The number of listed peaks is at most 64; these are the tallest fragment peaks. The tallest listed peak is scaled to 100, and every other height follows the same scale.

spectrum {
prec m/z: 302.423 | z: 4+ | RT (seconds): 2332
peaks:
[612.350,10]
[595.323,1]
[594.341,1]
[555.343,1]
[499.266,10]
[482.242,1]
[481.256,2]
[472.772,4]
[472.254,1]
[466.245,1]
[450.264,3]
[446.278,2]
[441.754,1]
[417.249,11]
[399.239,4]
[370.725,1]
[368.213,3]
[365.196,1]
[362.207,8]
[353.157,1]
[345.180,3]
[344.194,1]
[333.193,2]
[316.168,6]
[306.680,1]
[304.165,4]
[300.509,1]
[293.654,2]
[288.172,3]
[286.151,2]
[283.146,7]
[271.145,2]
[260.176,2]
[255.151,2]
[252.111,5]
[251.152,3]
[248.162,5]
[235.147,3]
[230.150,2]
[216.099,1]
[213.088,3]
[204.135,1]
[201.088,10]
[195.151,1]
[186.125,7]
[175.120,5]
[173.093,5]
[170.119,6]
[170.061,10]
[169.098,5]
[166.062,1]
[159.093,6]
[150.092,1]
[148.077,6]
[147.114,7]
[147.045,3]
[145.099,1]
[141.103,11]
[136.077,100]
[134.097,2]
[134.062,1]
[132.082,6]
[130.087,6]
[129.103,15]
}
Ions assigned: {"y1-H2O": 129.103, "y1-NH3": 130.087, "imm Y": 136.077, "y1": 147.114, "y3-NH3++": 173.093, "internal NT": 216.099, "y2-H2O": 230.150, "a2": 235.147, "y2": 248.162, "internal IH": 251.152, "internal HN": 252.111, "y5++": 306.680, "internal FK(+57.02)": 333.193, "y3-H2O": 344.194, "y3-NH3": 345.180, "internal HNT": 353.157, "y3": 362.207, "internal IHN": 365.196, "y6++": 399.239, "internal FK(+57.02)I": 446.278, "internal IHNT": 466.245, "y7++": 472.772, "y4-H2O": 481.256, "y4-NH3": 482.242, "y4": 499.266, "y5-H2O": 594.341, "b4": 595.323, "y5": 612.350}
Proposed sequence: VYFK(+57.02)IHNTK
Posterior probability: 0.70

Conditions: This sample is of Bombyx mori origin. The proteins were cleaved with trypsin. The instrument in this experiment was Orbitrap Exploris 480; ions were fragmented by HCD.